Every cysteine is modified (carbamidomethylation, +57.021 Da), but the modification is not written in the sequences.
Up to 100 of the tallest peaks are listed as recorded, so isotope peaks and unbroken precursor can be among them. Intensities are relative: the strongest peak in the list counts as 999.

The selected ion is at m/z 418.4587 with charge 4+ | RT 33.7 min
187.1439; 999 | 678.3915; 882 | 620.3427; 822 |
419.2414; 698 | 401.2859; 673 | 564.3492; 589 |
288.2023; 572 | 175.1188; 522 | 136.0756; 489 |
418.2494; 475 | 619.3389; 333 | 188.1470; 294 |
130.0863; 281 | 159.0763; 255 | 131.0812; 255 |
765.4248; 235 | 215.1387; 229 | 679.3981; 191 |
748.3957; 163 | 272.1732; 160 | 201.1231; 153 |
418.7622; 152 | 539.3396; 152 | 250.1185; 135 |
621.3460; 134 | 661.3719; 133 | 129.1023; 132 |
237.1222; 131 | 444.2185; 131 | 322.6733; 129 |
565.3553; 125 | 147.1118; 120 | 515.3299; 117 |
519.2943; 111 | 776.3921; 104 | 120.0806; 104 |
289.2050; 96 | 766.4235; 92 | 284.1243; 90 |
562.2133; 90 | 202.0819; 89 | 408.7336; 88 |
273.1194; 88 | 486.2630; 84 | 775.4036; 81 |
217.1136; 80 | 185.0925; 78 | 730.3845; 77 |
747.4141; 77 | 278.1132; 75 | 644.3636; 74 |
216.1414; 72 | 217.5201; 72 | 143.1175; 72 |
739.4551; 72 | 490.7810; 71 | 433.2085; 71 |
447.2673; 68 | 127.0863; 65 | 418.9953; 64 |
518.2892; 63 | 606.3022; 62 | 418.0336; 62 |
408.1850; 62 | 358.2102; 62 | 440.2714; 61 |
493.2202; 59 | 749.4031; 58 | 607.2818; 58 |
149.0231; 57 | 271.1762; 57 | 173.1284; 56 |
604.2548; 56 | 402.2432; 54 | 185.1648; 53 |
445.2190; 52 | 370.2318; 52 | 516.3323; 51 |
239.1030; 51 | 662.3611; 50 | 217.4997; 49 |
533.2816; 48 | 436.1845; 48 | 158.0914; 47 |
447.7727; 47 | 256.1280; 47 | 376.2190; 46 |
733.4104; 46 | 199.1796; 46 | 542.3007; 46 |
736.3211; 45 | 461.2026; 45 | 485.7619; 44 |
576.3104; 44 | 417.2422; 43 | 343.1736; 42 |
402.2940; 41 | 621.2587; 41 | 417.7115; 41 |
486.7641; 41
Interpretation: [Delta:H(2)C(2)]-QEYDESGPSIVHRK 0.40; else anything else 0.60
Fragment ions: 136.0756 [immonium Y], 130.0863 [y1-NH3], 539.3396 [y4], 129.1023 [y1-H2O], 147.1118 [y1], 284.1243 [b2], 562.2133 [b4], 739.4551 [y6], 490.7810 [y9^2], 447.2673 [y8^2], 127.0863 [a1], 440.2714 [y3], 370.2318 [y6^2], 447.7727 [y8^2 13C], 256.1280 [a2]

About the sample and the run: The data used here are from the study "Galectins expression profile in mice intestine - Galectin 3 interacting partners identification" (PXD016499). The sample was taken from Mus musculus. The study asks whether glycolipid- and galectin-driven (GL-Lect) endocytosis operates in mouse intestinal enterocytes. Galectins in jejunum enterocyte lysates were enriched with lactose beads and identified by MS. His-tagged galectin-3 bound to jejunum (versus PBS alone) was pulled down with Ni-NTA to identify its binding partners. Conditions of this sample: strain: C57BL/6; material: jejunum enterocytes. Protease: trypsin. Frag. method: HCD.